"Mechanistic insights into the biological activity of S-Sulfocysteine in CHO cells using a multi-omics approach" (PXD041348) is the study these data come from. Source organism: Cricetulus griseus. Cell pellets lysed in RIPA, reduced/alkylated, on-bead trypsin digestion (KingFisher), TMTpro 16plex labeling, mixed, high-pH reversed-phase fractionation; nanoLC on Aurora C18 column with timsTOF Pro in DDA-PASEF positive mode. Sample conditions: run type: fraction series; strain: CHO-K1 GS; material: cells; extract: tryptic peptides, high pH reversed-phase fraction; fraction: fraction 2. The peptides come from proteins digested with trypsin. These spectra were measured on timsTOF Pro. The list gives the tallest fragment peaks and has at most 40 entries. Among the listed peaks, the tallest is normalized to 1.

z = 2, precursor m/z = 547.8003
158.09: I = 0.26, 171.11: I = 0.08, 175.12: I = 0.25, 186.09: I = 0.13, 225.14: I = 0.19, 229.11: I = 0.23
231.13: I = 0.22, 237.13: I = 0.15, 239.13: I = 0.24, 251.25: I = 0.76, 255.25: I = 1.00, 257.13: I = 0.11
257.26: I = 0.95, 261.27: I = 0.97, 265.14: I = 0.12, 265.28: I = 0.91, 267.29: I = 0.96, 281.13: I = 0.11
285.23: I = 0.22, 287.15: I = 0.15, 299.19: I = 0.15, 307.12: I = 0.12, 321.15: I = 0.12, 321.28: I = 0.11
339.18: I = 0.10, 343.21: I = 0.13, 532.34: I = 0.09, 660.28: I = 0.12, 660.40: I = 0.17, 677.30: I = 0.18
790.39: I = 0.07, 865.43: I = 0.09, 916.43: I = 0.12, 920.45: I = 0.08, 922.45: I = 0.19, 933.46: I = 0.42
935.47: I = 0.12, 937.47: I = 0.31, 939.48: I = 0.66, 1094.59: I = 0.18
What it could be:
* [TMTpro]-IGGAGMER [90%]
Modifications: a TMTpro tag on the N-terminus | Theoretical neutral mass: 1093.5875 Da | Mass error: -1.3 ppm | Explained intensity: 11% | Backbone bonds with an ion: 4 of 7 | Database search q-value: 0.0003 | Measured neutral mass: 1093.586 Da
Matched peaks: y1-17 158.09, y1 175.12, b3 532.34, y7-17 660.28, b5 660.40, y7 677.30, parent 1094.59